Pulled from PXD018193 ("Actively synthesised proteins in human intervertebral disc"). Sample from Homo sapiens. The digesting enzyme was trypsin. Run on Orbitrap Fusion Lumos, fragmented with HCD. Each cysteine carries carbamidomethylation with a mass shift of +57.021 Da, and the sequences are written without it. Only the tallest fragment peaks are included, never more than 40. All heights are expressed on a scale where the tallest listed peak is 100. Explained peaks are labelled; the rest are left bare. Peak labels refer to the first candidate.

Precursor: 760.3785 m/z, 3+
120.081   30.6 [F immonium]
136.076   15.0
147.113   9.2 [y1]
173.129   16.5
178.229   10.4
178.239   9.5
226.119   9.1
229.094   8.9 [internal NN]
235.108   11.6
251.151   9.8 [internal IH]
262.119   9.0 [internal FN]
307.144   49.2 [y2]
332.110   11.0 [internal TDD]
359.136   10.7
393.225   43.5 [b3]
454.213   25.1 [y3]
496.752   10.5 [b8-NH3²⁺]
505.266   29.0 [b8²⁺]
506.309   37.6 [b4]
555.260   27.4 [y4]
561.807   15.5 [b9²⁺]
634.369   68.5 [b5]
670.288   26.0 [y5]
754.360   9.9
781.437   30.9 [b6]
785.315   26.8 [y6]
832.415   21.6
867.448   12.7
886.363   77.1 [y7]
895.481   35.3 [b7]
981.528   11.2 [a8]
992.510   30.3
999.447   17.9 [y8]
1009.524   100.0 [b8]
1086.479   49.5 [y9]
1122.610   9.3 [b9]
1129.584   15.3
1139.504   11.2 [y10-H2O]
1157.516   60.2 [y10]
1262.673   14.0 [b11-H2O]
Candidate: [Carbamyl]-VIHLQFNNIASITDDTFCK (prob. 0.85)
PTMs: carbamylation on the N-terminus
Monoisotopic mass: 2278.1052 Da
Intensity explained: 83%
Bonds covered: 16 of 18
Source protein: Mimecan (OGN, P20774)
Location: 238-256
Taxon: Homo sapiens
Measured neutral mass: 2278.114 Da
Order taken from the database: V1-H3